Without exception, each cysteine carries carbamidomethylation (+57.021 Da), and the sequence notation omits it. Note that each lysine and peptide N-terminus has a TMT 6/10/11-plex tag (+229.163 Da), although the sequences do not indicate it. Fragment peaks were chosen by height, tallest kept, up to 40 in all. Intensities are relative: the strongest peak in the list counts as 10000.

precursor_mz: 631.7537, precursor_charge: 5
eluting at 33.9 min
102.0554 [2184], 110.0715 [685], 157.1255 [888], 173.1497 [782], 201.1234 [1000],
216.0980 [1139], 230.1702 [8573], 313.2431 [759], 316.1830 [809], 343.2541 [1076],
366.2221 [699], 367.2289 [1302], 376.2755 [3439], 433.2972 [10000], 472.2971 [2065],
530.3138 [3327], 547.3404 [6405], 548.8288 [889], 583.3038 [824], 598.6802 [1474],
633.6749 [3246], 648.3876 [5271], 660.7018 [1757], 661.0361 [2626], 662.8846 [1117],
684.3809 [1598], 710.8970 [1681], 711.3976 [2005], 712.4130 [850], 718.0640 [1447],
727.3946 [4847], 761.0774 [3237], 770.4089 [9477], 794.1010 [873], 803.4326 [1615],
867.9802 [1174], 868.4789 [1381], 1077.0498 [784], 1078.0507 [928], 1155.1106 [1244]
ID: HSEGVKVEVVRDGEAEEVVTNGK
Confidence: 99%
Alternative assignments: none
Modifications: only the fixed ones; Calculated monoisotopic mass: 3153.7238 Da; Precursor error: +2.6 ppm; Share of listed intensity explained: 77%; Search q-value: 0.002; Protein match: Protein-arginine deiminase type-2 (Padi2, Q08642); Position in protein: 52-74; Protein's organism: Mus musculus; Measured neutral mass: 3153.732 Da
Fragment assignments:
| m/z | ion |
|---|---|
| 102.0554 | immonium E |
| 110.0715 | immonium H |
| 201.1234 | internal-VT |
| 216.0980 | internal-TN |
| 230.1702 | intact tag |
| 316.1830 | y(4)-NH3(2+) |
| 366.2221 | b(6)(3+) |
| 367.2289 | b(1) |
| 376.2755 | y(1) |
| 433.2972 | y(2) |
| 530.3138 | y(3)-NH3 |
| 547.3404 | y(3) |
| 548.8288 | b(6)(2+) |
| 583.3038 | b(3) |
| 598.6802 | b(12)(3+) |
| 648.3876 | y(4) |
| 660.7018 | b(14)(3+) |
| 661.0361 | b(14)(3+)+i |
| 662.8846 | b(8)(2+) |
| 684.3809 | b(15)(3+) |
| 712.4130 | b(9)(2+) |
| 727.3946 | b(16)(3+) |
| 770.4089 | b(17)(3+) |
| 803.4326 | b(18)(3+) |
| 1155.1106 | b(17)(2+) |

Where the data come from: The analysed material came from Mus musculus. Protein digestion was performed with trypsin. Which instrument and fragmentation? Q Exactive and HCD.